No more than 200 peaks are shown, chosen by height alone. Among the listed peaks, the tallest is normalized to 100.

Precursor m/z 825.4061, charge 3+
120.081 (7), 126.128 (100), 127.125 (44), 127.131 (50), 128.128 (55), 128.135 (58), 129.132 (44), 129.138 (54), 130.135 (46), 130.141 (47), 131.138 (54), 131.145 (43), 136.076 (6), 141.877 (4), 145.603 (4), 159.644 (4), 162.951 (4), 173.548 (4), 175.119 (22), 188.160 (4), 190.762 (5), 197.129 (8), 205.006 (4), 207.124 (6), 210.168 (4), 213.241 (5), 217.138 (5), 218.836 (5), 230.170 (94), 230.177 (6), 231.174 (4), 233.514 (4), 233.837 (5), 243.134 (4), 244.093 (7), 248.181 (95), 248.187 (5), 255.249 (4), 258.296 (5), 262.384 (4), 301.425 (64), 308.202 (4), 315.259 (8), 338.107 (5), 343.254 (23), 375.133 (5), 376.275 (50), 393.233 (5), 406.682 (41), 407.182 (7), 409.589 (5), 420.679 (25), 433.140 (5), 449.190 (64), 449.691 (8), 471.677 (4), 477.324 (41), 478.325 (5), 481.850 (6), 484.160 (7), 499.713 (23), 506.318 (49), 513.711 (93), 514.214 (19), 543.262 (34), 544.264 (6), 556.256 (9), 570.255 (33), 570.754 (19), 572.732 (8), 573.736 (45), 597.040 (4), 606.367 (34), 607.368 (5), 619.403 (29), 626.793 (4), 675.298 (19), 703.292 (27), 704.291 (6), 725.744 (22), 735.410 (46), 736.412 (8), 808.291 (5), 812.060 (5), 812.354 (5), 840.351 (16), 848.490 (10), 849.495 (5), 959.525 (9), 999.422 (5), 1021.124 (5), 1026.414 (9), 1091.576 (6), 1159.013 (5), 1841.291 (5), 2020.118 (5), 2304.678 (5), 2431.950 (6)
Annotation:
126.128 tag reporter
127.125 tag reporter
127.131 tag reporter
128.128 tag reporter
128.135 tag reporter
129.132 tag reporter
129.138 tag reporter
130.135 tag reporter
130.141 tag reporter
131.138 tag reporter
131.145 tag reporter
230.170 intact tag
231.174 intact tag isotope
375.133 MDQ internal
376.275 y1
420.679 b5^2
449.190 b6^2
449.691 b6^2 isotope
477.324 y2
478.325 y2 isotope
484.160 C[Carbamidomethyl]HGE internal
513.711 b7^2
514.214 b7^2 isotope
543.262 b3
544.264 b3 isotope
570.255 b8^2
570.754 b8^2 isotope
606.367 y3
607.368 y3 isotope
626.793 b9^2
675.298 a4
703.292 b4
704.291 b4 isotope
735.410 y4
736.412 y4 isotope
812.354 a5
840.351 b5
848.490 y5
849.495 y5 isotope
959.525 y6-NH3
1026.414 b7
1091.576 y7
Matches:
- [TMT6plex]-Q[Ammonia-loss]SDC[Carbamidomethyl]HGEIIMDQLEETK[TMT6plex] (0.70)
Neutral mass: 2473.196 Da

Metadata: Species of origin: Mus musculus. Recorded for this sample: run type: fraction series; material: hippocampus; time: 12 months of age; extract: RIPA-insoluble fraction (8 M urea, 2% SDS); tmt mix: wild type and N40K transgenic; fraction: 25. Proteins were subjected to digestion with trypsin. Note that the data were acquired on Q Exactive HF with HCD fragmentation.